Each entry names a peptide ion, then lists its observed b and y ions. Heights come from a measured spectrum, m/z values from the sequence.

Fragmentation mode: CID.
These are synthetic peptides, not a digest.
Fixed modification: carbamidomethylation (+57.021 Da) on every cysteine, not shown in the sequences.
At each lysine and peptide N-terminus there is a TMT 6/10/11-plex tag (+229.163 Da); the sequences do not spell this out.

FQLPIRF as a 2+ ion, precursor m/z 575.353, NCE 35
377.239   20% = b1
492.813   85% = b6++
505.297   50% = b2
532.324   30% = y4
618.381   100% = b3
645.408   20% = y5
715.434   5% = b4
773.467   40% = y6
828.518   50% = b5

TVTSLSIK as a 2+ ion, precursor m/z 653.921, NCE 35
331.218   50% = b1
376.276   79% = y1
430.286   47% = b2
488.816   3% = y7++
489.360   37% = y2
531.334   38% = b3
576.392   85% = y3
618.366   39% = b4
689.476   35% = y4
731.450   41% = b5
776.508   56% = y5
818.482   44% = b6
877.556   100% = y6
931.566   16% = b7
976.624   61% = y7

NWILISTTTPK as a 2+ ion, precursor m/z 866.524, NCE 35
344.213   16% = b1
376.276   16% = y1
473.328   100% = y2
530.292   40% = b2
574.376   17% = y3
643.377   59% = b3
675.424   19% = y4
756.461   92% = b4
776.472   21% = y5
869.545   25% = b5
956.577   19% = b6
976.588   39% = y7
1057.624   6% = b7
1089.672   48% = y8
1158.672   6% = b8
1202.756   17% = y9
1259.720   10% = b9
1356.772   1% = b10
1388.835   8% = y10

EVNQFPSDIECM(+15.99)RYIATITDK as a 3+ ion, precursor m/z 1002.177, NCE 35
359.213   17% = b1
376.276   78% = y1
458.281   17% = b2
491.303   8% = y2
572.324   19% = b3
592.350   19% = y3
655.388   5% = y9++
700.383   39% = b4
705.434   14% = y4
728.905   2% = y10++
806.482   24% = y5
808.921   14% = y11++
847.451   69% = b5
873.442   10% = y12++
877.519   27% = y6
926.432   8% = b13++
929.984   63% = y13++
944.504   8% = b6
987.497   8% = y14++
990.603   10% = y7
1007.964   3% = b14++
1031.536   7% = b7
1064.506   12% = b15++
1079.540   39% = y16++
1100.024   7% = b16++
1146.563   92% = b8
1150.548   8% = b17++
1153.074   10% = y17++
1153.667   29% = y8
1207.090   5% = b18++
1217.103   5% = y18++
1257.614   7% = b19++
1259.647   10% = b9
1274.125   12% = y19++
1309.768   2% = y9
1315.127   100% = b20++
1323.659   20% = y20++
1388.690   25% = b10
1548.720   3% = b11

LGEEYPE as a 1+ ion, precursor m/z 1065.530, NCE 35
343.254   6% = b1
400.276   3% = b2
529.318   16% = b3
658.361   64% = b4
723.283   1% = y6
821.424   100% = b5
918.477   17% = b6

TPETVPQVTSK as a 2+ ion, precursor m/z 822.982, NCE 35
331.218   20% = b1
376.276   5% = y1
444.771   3% = y6++
463.308   5% = y2
557.313   10% = b3
564.355   14% = y3
657.877   3% = y10++
658.361   22% = b4
663.424   6% = y4
757.429   42% = b5
791.482   15% = y5
854.482   1% = b6
888.535   100% = y6
982.541   2% = b7
987.604   7% = y7
1081.609   4% = b8
1088.651   12% = y8
1182.657   2% = b9
1269.689   2% = b10
1314.747   38% = y10

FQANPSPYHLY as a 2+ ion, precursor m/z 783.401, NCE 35
377.239   1% = b1
432.224   7% = y3
505.297   2% = b2
576.334   4% = b3
636.322   87% = b9++
690.377   20% = b4
692.340   100% = y5
874.462   32% = b6
876.425   7% = y7
990.468   1% = y8
1061.505   2% = y9
1134.578   32% = b8
1271.637   1% = b9

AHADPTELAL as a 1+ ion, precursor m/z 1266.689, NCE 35
438.266   6% = b2
509.303   9% = b3
624.330   100% = b4
643.366   2% = y6
822.431   3% = b6
951.473   25% = b7
966.489   12% = y9
1064.557   38% = b8
1135.594   51% = b9

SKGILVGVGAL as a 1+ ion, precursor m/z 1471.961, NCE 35
674.460   9% = b2
731.482   19% = b3
798.508   7% = y9
844.566   46% = b4
957.650   73% = b5
1056.718   100% = b6
1113.740   54% = b7
1155.766   11% = y10
1212.808   94% = b8
1269.829   30% = b9
1340.867   64% = b10

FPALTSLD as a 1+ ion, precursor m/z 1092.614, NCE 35
377.239   76% = b1
435.209   8% = y4
474.291   12% = b2
545.328   60% = b3
548.293   16% = y5
658.413   78% = b4
716.383   100% = y7
759.460   58% = b5
846.492   56% = b6
959.576   32% = b7

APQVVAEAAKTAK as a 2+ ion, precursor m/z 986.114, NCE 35
301.207   6% = b1
376.276   10% = y1
447.313   4% = y2
524.350   2% = y6++
526.319   6% = b3
548.361   9% = y3
624.390   5% = y8++
625.387   12% = b4
673.924   1% = y9++
712.437   4% = b10++
723.458   3% = y10++
724.456   16% = b5
762.961   5% = b11++
795.493   8% = b6
798.480   9% = b12++
836.014   100% = y12++
905.618   10% = y4
924.535   13% = b7
976.656   22% = y5
995.572   5% = b8
1047.693   16% = y6
1066.609   6% = b9
1176.735   9% = y7
1247.772   20% = y8
1346.841   15% = y9
1423.867   7% = b10
1445.909   6% = y10
1524.915   5% = b11
1595.952   5% = b12
1671.021   26% = y12